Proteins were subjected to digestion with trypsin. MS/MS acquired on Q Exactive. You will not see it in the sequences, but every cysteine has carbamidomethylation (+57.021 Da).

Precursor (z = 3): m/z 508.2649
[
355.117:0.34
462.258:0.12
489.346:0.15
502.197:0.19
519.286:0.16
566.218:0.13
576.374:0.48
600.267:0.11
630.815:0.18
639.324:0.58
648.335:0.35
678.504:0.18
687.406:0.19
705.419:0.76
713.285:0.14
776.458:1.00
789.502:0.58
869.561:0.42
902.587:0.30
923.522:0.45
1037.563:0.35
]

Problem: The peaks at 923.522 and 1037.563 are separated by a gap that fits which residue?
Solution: With a residue mass of 114.043, asparagine (N) matches the gap of 114.041.

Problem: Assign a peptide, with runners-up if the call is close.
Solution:
1. NIEENFAESTIKK	firm

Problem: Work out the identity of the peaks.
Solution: y_4 489.346, y_5 576.374, y_6 705.419, y_7 776.458, y_8 923.522, y_8^2+ 462.258, y_9 1037.563, y_9^2+ 519.286, y_11^2+ 648.335, b_5 600.267, y_6-H2O 687.406, y_11-H2O^2+ 639.324

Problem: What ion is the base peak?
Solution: The m/z 776.458 peak is y_7, meaning the last 7 residues (AESTIKK), charge 1+.

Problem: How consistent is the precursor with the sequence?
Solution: Error in ppm: +3.5 (calculated m/z 508.2631).

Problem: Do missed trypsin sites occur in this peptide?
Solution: 1, namely after K12.